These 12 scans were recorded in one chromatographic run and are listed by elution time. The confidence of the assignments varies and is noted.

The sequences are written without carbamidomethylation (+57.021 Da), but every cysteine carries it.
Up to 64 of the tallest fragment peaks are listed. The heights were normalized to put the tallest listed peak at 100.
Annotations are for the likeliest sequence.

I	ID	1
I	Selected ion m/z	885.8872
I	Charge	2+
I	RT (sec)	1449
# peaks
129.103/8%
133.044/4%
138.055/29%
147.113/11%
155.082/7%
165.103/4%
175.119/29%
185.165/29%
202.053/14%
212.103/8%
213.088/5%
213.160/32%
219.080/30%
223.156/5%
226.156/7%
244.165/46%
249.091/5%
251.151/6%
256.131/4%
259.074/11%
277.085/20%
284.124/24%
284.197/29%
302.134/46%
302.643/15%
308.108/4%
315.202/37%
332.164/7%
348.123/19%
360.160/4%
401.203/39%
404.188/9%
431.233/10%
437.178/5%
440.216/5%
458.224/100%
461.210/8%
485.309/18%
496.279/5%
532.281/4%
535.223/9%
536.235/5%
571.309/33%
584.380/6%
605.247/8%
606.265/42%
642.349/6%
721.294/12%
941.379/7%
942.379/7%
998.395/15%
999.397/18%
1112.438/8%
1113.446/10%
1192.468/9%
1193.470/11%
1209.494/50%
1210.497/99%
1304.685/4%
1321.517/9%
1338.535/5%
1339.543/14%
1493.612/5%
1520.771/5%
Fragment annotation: y(1) +R (175.119), y(3) +ND (404.188), y(4) +M (535.223), y(5) +A (606.265), y(6) +D (721.294), y(8) +GY (941.379), y(9) +G (998.395), y(10) +N (1112.438), y(11) +P (1209.494), y(11)++ (605.247), y(12) +E (1338.535), b(2) +VL (213.160), b(3) +A (284.197), b(4) +M(+15.99) (431.233), y(11)-NH3 (1192.468), y(12)-NH3 (1321.517), b(5)-CH4SO (496.279), a(2) (185.165), internal-LAM(+15.99) (332.164), internal-AM(+15.99)E (348.123), y(8) isotope (942.379), y(9) isotope (999.397), y(10) isotope (1113.446), y(11)-NH3 isotope (1193.470), y(11) isotope (1210.497), y(12) isotope (1339.543)
Plausible peptides:
1. VLAM(+15.99)EPNGGYDAMNDR as its M+2 isotope: 0.99

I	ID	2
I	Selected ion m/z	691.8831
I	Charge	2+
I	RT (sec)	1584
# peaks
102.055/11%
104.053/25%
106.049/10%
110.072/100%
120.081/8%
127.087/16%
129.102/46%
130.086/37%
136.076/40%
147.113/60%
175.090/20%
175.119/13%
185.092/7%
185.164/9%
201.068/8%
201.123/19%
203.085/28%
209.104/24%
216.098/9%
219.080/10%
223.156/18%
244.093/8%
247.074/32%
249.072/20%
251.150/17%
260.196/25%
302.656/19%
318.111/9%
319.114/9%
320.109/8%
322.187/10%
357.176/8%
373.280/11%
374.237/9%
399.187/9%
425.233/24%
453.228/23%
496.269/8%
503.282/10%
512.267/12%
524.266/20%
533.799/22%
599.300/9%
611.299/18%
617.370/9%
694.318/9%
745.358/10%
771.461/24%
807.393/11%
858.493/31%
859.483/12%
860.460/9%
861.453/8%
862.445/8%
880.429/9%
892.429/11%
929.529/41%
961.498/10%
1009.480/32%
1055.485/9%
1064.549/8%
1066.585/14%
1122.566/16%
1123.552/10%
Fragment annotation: y(1) +K (147.113), y(2) +I (260.196), y(3) +L (373.280), y(7) (771.461), y(8) +S (858.493), y(9) +A (929.529), y(10) +H (1066.585), y(10)++ (533.799), b(2) +AM (203.085), b(4) +LH (453.228), b(5) +A (524.266), b(6) +S (611.299), b(9) +PTA (880.429), b(10) +E (1009.480), b(11) +L (1122.566), y(1)-H2O (129.102), y(1)-NH3 (130.086), a(2) (175.090), a(4) (425.233), a(5) (496.269), internal-SP (185.092), internal-HA (209.104), internal-LH-CO (223.156), internal-LH (251.150), internal-LHA (322.187), internal-ASPT (357.176), internal-PTAE (399.187), internal-PTAEL (512.267), imm E (102.055), imm M (104.053), imm H (110.072)
Plausible peptides:
1. AMLHASPTAELIK as its M+1 isotope: 0.99

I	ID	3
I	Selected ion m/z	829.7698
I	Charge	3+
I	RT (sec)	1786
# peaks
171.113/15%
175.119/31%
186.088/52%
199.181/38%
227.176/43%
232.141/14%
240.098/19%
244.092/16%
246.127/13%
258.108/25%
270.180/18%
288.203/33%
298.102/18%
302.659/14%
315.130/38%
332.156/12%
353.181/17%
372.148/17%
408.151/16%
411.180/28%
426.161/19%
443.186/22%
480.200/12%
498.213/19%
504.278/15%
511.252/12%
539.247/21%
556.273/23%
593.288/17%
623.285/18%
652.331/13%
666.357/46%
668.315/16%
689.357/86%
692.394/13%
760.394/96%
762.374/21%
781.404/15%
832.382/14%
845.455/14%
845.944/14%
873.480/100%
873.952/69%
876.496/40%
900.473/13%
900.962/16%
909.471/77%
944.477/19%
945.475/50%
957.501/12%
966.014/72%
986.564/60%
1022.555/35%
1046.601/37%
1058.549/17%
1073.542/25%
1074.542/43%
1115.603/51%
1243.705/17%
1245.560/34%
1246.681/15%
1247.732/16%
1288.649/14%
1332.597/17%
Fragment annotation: y(1) +R (175.119), y(2) +I (288.203), y(4) +SE (504.278), y(6) +GQ (689.357), y(7) +A (760.394), y(8) +L (873.480), y(9) +I (986.564), y(10) +E (1115.603), y(11) +K (1243.705), y(17)++ (873.952), y(18)++ +A (909.471), y(19)++ +L (966.014), y(20)++ +L (1022.555), b(2) +AN (186.088), b(3) +E (315.130), b(4) +Q (443.186), b(5) +L (556.273), y(18)-H2O++ (900.473), y(18)-NH3++ (900.962), y(19)-NH3++ (957.501), b(3)-NH3 (298.102), b(4)-NH3 (426.161), b(5)-NH3 (539.247), b(6)-NH3 (652.331), internal-LL-CO (199.181), internal-LL (227.176), internal-EQ-H2O (240.098), internal-NE (244.092), internal-EQ (258.108)
Plausible peptides:
1. ANEQLLAGSGSTNKEILAGQSEIR as its M+1 isotope: 0.99

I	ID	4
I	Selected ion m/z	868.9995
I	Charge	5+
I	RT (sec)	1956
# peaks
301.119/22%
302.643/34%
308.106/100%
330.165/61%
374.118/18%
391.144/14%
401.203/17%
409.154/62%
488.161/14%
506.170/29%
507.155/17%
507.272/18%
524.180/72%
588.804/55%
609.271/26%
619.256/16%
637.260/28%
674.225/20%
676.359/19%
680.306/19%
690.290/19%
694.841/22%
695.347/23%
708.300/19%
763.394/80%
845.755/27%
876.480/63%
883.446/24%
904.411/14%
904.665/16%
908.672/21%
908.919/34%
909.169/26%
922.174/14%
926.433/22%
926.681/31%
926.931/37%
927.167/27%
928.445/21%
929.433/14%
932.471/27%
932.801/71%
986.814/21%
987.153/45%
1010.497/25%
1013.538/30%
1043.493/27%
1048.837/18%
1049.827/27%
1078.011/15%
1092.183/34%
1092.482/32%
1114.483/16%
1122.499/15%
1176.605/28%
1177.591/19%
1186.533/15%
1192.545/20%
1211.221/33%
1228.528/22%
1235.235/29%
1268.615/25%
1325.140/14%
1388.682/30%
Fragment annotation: y(6) (676.359), y(7) +S (763.394), y(8) +L (876.480), y(9) +H (1013.538), y(9)++ (507.272), y(10) +Y (1176.605), y(10)++ (588.804), y(12) +PD (1388.682), y(12)++ (694.841), y(16)++ (928.445), y(19)++ +PTT (1078.011), y(22)+++ +SHR (845.755), y(23)+++ +L (883.446), y(24)+++ +F (932.471), y(25)+++ +Y (986.814), y(26)+++ +A (1010.497), y(27)+++ +D (1048.837), y(32)+++ (1211.221), b(2) +CF (308.106), b(3) +T (409.154), b(4) +D (524.180), b(5) +L (637.260), b(6) +A (708.300), y(6)-NH3++ (330.165), b(3)-H2O (391.144), b(4)-H2O (506.170), b(5)-H2O (619.256), b(6)-H2O (690.290), a(5) (609.271), a(6) (680.306), internal-DEE (374.118), internal-TDLA (401.203), y(12)++ isotope (695.347), y(24)+++ isotope (932.801), y(25)+++ isotope (987.153)
Plausible peptides:
1. CFTDLAGGDEEDAYFLSHRPTTPQQNPDYHLSAQSDKK as its M+2 isotope: 0.90
2. CFTDLAGGDEEDAYFLSHRPTTPQQN(+0.98)PDYHLSAQSDKK as its M+1 isotope: 0.05

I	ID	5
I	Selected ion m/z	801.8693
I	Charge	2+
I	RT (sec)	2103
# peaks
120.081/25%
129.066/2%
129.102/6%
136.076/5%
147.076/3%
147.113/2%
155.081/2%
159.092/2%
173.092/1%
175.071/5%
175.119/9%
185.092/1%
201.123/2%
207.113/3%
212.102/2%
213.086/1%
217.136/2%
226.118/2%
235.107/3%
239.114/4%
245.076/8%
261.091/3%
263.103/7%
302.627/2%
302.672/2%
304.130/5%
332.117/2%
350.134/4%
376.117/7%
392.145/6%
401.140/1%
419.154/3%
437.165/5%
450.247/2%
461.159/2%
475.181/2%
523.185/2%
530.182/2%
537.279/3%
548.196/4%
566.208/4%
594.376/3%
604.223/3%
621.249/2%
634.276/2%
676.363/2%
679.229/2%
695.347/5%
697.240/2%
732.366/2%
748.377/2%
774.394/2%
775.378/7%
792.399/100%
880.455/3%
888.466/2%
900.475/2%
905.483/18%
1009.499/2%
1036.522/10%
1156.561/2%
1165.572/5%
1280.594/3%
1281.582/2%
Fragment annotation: y(1) +R (175.119), y(3) +FQ (450.247), y(4) +S (537.279), y(6) +GT (695.347), y(7) +P (792.399), y(8) +L (905.483), y(9) +M (1036.522), y(10) +E (1165.572), y(11) +D (1280.594), b(2) +SS (175.071), b(4) +FD (437.165), b(5) +E (566.208), y(7)-H2O (774.394), y(7)-NH3 (775.378), b(3)-H2O (304.130), b(4)-H2O (419.154), b(5)-H2O (548.196), a(2) (147.076), internal-PG (155.081), internal-SF-CO (207.113), internal-SF (235.107), internal-DE (245.076), internal-EM (261.091), internal-FD (263.103), internal-SFD (350.134), internal-DEM (376.117), internal-FDE (392.145), internal-FDEM (523.185), imm F (120.081)
Plausible peptides:
1. SSFDEMLPGTSFQR as its M+1 isotope: 0.99

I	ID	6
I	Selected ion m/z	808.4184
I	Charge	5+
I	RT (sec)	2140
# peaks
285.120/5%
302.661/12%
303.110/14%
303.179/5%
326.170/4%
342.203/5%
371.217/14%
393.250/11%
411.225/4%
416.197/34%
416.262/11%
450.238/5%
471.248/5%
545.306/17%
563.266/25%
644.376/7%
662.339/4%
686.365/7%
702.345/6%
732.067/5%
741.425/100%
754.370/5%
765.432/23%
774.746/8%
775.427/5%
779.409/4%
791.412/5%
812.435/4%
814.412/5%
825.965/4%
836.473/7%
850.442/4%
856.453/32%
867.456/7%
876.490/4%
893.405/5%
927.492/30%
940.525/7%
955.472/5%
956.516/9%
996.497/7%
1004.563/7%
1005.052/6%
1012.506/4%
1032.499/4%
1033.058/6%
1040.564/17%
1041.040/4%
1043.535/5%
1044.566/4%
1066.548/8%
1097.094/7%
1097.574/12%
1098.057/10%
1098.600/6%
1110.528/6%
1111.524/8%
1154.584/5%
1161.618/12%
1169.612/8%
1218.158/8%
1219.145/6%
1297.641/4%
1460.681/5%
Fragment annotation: y(2) +QR (303.179), y(3) +I (416.262), y(4) +E (545.306), y(5) +V (644.376), y(6) +P (741.425), y(6)++ (371.217), y(7) +D (856.453), y(8) +A (927.492), y(9) +L (1040.564), y(10) +E (1169.612), b(3) +LEV (342.203), b(4) +E (471.248), b(15)++ (825.965), b(16)++ +T (876.490), b(17)++ +Q (940.525), b(18)++ +Q (1004.563), b(19)++ +G (1033.058), b(20)++ +Q (1097.094), b(21)++ +E (1161.618), b(21)+++ (774.746), b(22)++ +L (1218.158), b(22)+++ (812.435), internal-PVE (326.170)
Plausible peptides:
1. LEVEIVAHKPAVHQVTQQGQELMSN(+0.98)TELADPVEIQR: 0.55
2. LEVEIVAHKPAVHQVTQQGQELMSNTELADPVEIQR as its M+1 isotope: 0.30

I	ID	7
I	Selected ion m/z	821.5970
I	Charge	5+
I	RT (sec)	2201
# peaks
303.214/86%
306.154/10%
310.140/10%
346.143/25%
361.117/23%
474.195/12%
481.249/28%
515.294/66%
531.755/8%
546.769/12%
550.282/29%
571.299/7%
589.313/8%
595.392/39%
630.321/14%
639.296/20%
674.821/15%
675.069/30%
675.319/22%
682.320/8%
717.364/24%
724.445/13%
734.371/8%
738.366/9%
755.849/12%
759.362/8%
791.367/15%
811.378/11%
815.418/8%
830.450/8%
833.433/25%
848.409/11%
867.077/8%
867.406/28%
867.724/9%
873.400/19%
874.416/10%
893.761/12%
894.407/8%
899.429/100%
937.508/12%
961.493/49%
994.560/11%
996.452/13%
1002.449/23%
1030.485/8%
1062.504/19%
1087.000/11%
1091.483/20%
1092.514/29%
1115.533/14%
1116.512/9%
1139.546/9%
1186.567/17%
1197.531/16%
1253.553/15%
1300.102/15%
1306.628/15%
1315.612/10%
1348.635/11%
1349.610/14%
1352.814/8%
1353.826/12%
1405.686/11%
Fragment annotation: y(2) +KR (303.214), y(4) +PD (515.294), y(5) +D (630.321), y(6) +E (759.362), y(7) +N (873.400), y(8) +E (1002.449), y(9) +I (1115.533), y(10) +A (1186.567), y(11) +E (1315.612), y(18)++ (1087.000), y(22)++ (1300.102), y(22)+++ (867.077), y(23)++ +P (1348.635), y(23)+++ (899.429), b(5) (550.282), b(7) +PS (734.371), b(8) +V (833.433), b(9) +Q (961.493), b(9)++ (481.249), b(10)++ +M (546.769), b(12) +VD (1306.628), b(13) +V (1405.686), b(8)-H2O (815.418), internal-PHA (306.154), internal-PPD (310.140), internal-MVD (346.143), internal-PHAPSV (589.313), internal-PPDTID (639.296), y(22)+++ isotope (867.406)
Plausible peptides:
1. MLPHAPSVQMVDVPPDTIDVEEQEKEAIENEDPDKR as its M+3 isotope: 0.99

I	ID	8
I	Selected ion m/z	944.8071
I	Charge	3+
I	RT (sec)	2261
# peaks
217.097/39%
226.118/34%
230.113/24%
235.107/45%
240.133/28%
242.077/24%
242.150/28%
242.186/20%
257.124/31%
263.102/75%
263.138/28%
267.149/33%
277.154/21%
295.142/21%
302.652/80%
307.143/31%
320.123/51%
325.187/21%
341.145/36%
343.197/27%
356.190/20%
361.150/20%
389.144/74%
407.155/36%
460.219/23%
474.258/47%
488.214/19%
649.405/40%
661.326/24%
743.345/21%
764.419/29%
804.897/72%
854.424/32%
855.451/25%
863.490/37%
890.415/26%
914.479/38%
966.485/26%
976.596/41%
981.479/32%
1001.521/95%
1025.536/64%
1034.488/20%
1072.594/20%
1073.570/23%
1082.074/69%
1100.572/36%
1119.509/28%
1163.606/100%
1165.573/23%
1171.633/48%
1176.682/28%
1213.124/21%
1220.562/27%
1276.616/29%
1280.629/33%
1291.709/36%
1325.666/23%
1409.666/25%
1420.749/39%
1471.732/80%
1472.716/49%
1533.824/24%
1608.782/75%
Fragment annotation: y(2) +CK (307.143), y(6) (661.326), y(8) +PR (914.479), y(9) +S (1001.521), y(10) +V (1100.572), y(11) +A (1171.633), y(14) +GNE (1471.732), y(15) +H (1608.782), y(15)++ (804.897), y(16)++ +V (854.424), y(19)++ +TQL (1025.536), y(20)++ +L (1082.074), y(21)++ +Y (1163.606), y(22)++ +V (1213.124), b(2) +FD (263.102), b(3) +G (320.123), b(4) +S (407.155), y(18)-NH3++ (966.485), y(20)-NH3++ (1073.570), b(4)-H2O (389.144), b(5)-H2O (488.214), a(2) (235.107), internal-TQ (230.113), internal-QL (242.150), internal-VY (263.138), internal-YL (277.154), internal-LTQ-H2O (325.187), internal-LTQ (343.197), internal-SLC (361.150)
Plausible peptides:
1. FDGSVYLTQLVHGNEAVSPRPGSLCK as its M+1 isotope: 0.99

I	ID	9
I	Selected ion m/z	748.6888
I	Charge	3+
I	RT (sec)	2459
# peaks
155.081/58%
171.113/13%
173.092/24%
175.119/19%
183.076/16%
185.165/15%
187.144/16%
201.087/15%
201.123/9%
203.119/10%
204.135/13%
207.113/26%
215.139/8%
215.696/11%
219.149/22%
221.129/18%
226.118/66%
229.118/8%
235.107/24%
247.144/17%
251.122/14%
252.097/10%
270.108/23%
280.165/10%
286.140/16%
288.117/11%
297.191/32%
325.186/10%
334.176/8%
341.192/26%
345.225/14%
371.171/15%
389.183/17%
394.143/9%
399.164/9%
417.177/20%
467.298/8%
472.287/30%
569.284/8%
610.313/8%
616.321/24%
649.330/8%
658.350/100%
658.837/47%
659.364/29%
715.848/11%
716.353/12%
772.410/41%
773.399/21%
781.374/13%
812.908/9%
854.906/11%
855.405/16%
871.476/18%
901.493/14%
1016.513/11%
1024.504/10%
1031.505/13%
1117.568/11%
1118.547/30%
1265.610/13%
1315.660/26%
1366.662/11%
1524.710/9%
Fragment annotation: y(1) +R (175.119), y(4) +PSI (472.287), y(6) +DW (773.399), y(7) +K (901.493), y(8) +D (1016.513), y(9) +T (1117.568), y(11) +PT (1315.660), y(12)++ +D (715.848), y(13)++ +M (781.374), y(14)++ +F (854.906), b(2) +EA (201.087), b(3) +S (288.117), y(11)-H2O++ (649.330), b(2)-H2O (183.076), b(3)-H2O (270.108), b(4)-H2O (417.177), a(2) (173.092), internal-SFV (334.176), internal-WPS (371.171), internal-FMD (394.143), y(12)++ isotope (716.353), y(14)++ isotope (855.405)
Plausible peptides:
1. EASFVFMDPTTDKDWPSIR as its M+2 isotope: 0.99

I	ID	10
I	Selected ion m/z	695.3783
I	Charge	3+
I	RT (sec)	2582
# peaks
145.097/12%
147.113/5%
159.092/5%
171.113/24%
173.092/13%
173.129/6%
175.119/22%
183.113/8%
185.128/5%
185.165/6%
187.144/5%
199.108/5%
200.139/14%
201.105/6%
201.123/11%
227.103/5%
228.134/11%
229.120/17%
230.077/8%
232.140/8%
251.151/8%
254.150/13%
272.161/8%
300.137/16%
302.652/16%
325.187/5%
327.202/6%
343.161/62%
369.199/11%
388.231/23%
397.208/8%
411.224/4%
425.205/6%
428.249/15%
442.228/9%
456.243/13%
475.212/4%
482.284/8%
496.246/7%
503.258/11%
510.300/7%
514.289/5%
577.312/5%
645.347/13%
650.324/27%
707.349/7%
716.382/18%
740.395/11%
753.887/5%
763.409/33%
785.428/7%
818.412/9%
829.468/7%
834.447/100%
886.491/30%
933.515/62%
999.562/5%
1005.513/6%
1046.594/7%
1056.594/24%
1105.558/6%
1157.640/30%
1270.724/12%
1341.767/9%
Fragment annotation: y(1) +R (175.119), y(2) +G (232.140), y(3) +H (369.199), y(4) +L (482.284), y(5) +Y (645.347), y(6) +A (716.382), y(7) +L (829.468), y(8) +G (886.491), y(10) +GL (1056.594), y(11) +T (1157.640), y(12) +L (1270.724), y(13) +A (1341.767), y(15)++ +PM (785.428), b(2) +AV (171.113), b(3) +T (272.161), b(3)-H2O (254.150), b(4)-H2O (325.187), b(6)-H2O (496.246), internal-GLG (228.134), internal-PMA (300.137)
Plausible peptides:
1. AVTAGNPMALTGLGLAYLHGR as its M+1 isotope: 0.99

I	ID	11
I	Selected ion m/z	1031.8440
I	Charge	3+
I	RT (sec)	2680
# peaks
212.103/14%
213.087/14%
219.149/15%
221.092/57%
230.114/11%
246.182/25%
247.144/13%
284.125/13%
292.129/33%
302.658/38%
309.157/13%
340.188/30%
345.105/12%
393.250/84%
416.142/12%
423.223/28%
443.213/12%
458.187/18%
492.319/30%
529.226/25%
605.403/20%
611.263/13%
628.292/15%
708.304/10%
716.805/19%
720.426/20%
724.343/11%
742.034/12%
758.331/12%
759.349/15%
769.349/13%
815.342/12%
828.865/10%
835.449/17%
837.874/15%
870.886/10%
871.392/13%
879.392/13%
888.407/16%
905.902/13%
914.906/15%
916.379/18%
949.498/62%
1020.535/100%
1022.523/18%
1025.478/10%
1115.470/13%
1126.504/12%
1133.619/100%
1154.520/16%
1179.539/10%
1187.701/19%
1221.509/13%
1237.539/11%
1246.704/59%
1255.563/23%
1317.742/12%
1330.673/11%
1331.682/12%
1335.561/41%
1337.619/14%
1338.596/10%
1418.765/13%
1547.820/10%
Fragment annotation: y(2) +VK (246.182), y(3) +F (393.250), y(4) +V (492.319), y(5) +L (605.403), y(6) +D (720.426), y(7) +D (835.449), y(8) +N (949.498), y(9) +A (1020.535), y(10) +L (1133.619), y(11) +I (1246.704), y(12) +A (1317.742), y(13) +T (1418.765), y(14) +E (1547.820), b(2) +GY (221.092), b(3) +A (292.129), b(11) (1221.509), b(11)++ (611.263), b(12) +N (1335.561), b(13)++ +P (716.805), b(15)++ +LE (837.874), b(16)++ +T (888.407), b(13)-NH3++ (708.304), b(15)-H2O++ (828.865), b(16)-H2O++ (879.392), b(17)-H2O++ (914.906), internal-NP (212.103), internal-VF-CO (219.149), internal-QT (230.114), internal-VF (247.144), internal-PLE (340.188), internal-NDD (345.105), internal-ANDD (416.142), internal-DDLV (443.213), internal-NDDL (458.187)
Plausible peptides:
1. GYAQTGDQEDRNPLETAILANDDLVFVK as its M+1 isotope: 0.99

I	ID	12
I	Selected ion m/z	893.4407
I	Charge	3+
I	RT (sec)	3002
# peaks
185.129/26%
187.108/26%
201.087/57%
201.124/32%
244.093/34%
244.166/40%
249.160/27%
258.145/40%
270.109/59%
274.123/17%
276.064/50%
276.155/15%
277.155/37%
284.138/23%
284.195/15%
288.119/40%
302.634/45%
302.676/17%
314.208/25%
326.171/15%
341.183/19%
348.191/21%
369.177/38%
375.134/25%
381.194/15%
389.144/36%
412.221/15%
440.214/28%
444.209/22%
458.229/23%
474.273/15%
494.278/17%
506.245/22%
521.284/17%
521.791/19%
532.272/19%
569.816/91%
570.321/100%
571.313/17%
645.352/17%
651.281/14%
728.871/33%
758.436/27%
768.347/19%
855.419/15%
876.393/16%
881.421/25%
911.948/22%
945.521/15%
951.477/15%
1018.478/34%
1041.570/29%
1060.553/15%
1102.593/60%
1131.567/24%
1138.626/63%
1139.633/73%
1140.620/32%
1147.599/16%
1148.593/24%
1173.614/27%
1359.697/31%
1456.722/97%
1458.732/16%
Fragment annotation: y(2) +EK (276.155), y(4) +TE (506.245), y(6) +FD (768.347), y(7) +I (881.421), y(8) +H (1018.478), y(9) +L (1131.567), y(11) +EV (1359.697), y(12) +P (1456.722), y(12)++ (728.871), b(2) +AE (201.087), b(3) +S (288.119), b(5) +VA (458.229), b(6) +I (571.313), y(2)-H2O (258.145), b(3)-H2O (270.109), b(4)-H2O (369.177), b(5)-H2O (440.214), internal-VAI (284.195), internal-VPE (326.171), internal-AIY (348.191), internal-CDV (375.134)
Plausible peptides:
1. AESVAIYLCDVPEVLHIFDTEEK as its M+1 isotope: 0.99

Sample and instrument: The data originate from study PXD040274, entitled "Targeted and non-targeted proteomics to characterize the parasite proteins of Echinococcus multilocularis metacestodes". Sampled organism(s): Echinococcus multilocularis. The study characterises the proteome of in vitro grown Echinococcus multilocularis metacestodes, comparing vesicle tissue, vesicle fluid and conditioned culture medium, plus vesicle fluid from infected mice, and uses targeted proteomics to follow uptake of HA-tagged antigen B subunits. Cleavage enzyme: trypsin. Fragmentation: HCD.